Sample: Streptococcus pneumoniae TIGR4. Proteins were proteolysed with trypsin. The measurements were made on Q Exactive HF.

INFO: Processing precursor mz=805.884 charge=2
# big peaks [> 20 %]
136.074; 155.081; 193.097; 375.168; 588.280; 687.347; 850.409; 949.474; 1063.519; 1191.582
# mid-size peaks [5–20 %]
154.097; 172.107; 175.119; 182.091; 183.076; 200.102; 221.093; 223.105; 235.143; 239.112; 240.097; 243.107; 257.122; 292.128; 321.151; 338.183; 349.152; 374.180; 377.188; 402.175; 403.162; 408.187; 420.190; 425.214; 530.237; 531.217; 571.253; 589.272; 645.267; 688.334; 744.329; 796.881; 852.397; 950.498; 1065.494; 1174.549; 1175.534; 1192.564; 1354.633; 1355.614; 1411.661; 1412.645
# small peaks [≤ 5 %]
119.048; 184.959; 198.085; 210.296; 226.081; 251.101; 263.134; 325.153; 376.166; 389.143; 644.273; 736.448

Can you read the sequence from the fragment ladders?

Neutral precursor mass: 1609.753 Da, from m/z 805.884 at charge 2+.

From a start of water plus a proton (19.018), the y ions read from the C-terminal end:
y1 175.119: +156.101 = R
y2 338.183: +163.064 = Y
y3 425.214: +87.031 = S
y4 588.280: +163.066 = Y
y5 687.347: +99.067 = V
y6 850.409: +163.062 = Y
y7 949.474: +99.065 = V
y8 1063.519: +114.045 = N
y9 1191.582: +128.063 = Q
y10 1354.633: +163.051 = Y
y11 1411.661: +57.028 = G
Delta mass, final y ion to intact peptide (MH+): 199.10 = perhaps A + Q (order unknown)

Starting from a proton (1.007), the b series reads from the N-terminus:
b2 200.102: +199.095 = perhaps A + Q (order unknown)
b3 257.122: +57.020 = G
b4 420.190: +163.068 = Y

Partial sequence: <gap 199.095>GYQNVYVYSYR.

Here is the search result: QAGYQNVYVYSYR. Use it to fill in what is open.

199.095: QA, 199.096 by calculation
The whole peptide comes to 1609.753 Da, against 1609.753 measured.

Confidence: very strong
Peak identities: 175.12 [y1], 338.18 [y2], 425.21 [y3], 588.28 [y4], 687.35 [y5], 850.41 [y6], 949.47 [y7], 1063.52 [y8], 1191.58 [y9], 1354.63 [y10], 1411.66 [y11], 200.10 [b2], 257.12 [b3], 420.19 [b4], 321.15 [y2-17], 408.19 [y3-17], 571.25 [y4-17], 1174.55 [y9-17], 182.09 [b2-18], 183.08 [b2-17], 239.11 [b3-18], 240.10 [b3-17], 402.18 [b4-18], 403.16 [b4-17], 530.24 [b5-18], 531.22 [b5-17], 644.27 [b6-18], 645.27 [b6-17], 744.33 [b7-17], 172.11 [a2], 796.88 [p-18^2+], 193.10 [GY-28 internal], 221.09 [GY internal], 243.11 [QN internal], 251.10 [YS internal], 292.13 [YQ internal], 349.15 [GYQ internal], 136.07 [Imm-Y]